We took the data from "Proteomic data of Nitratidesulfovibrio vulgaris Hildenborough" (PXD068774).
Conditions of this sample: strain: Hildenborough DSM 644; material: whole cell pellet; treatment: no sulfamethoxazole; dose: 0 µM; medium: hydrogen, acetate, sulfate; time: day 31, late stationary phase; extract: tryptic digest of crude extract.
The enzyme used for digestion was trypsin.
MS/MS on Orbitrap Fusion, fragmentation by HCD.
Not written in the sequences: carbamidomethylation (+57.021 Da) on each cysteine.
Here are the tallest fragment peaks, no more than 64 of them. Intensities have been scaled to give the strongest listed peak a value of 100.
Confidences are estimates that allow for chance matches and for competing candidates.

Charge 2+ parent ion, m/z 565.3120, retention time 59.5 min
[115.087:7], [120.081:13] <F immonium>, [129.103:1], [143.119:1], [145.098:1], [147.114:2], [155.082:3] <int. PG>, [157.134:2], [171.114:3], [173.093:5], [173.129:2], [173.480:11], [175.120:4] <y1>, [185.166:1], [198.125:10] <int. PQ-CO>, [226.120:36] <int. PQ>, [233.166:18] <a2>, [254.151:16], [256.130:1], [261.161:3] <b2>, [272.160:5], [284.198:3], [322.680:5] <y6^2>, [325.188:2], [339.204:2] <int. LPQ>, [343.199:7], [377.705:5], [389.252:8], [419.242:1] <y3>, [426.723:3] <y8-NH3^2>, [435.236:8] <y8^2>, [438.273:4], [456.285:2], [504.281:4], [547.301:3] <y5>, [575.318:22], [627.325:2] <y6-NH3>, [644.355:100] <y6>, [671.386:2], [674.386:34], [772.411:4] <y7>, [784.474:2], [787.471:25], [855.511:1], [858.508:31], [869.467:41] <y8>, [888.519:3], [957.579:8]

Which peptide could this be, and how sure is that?
FLPQPGAFPR
Certainty: confident, 99%
Probable second peptide in the scan: ATVALVADTLR, 2+, precursor 565.33. Ions: 173.093 b2 | 272.160 b3 | 343.199 b4 | 389.252 y3 | 456.285 b5 | 504.281 y4 | 575.318 y5 | 674.386 y6 | 787.471 y7 | 858.508 y8 | 957.579 y9